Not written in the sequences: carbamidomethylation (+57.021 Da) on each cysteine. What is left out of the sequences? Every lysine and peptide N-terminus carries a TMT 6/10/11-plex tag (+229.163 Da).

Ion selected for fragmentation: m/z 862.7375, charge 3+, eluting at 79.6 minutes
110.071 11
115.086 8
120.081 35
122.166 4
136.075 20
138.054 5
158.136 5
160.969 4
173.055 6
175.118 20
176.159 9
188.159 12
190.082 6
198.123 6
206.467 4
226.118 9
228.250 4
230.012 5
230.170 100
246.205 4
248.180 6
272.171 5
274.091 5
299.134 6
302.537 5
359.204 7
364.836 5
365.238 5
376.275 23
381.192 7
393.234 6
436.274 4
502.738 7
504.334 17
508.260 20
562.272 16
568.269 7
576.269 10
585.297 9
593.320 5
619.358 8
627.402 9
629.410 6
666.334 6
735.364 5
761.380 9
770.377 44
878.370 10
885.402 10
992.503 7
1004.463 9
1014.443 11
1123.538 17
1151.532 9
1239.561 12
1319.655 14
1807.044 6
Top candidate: RMEDEGGFPVPQEN[Deamidated]GQPESPR
Estimated probability: 99%
Modified residues: deamidation on N14
Elemental formula: C106[13C]4H169N30[15N]O39S
Calculated monoisotopic mass: 2585.2019 Da
Matched intensity: 51%
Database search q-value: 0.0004
Neutral mass: 2585.191 Da
Stretches of unproven order: R1-D4, E5-G7, P9-V10, P11-Q12, G15-Q16, P17-E18
Fragment assignments: intact tag (230.17), y(7) (770.38), imm. F (120.08), y(1) (175.12), a(8) (1123.54), y(11) (1239.56), y(9) (1014.44), b(8)++ (576.27), y(8) (885.40), b(7) (1004.46), b(4) (761.38), b(8) (1151.53), y(5) (585.30), b(7)++ (502.74), y(5)-NH3 (568.27), b(4)++ (381.19), y(3) (359.20), y(2) (272.17)

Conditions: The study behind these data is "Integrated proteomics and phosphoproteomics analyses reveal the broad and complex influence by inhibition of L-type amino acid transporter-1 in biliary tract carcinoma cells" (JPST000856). Species of origin: Homo sapiens. Cells treated with JPH203 for 1 day; proteins digested, TMT-labelled, phosphopeptides enriched by immobilized metal affinity chromatography (IMAC) or whole proteome analysed; fractionated; LC-MS/MS on Q Exactive with MS2-based TMT quantitation. Conditions of this sample: strain: KKU-213; material: biliary tract cancer cells; extract: whole proteome. Peptides were produced with trypsin as the protease. The spectra were recorded on Q Exactive.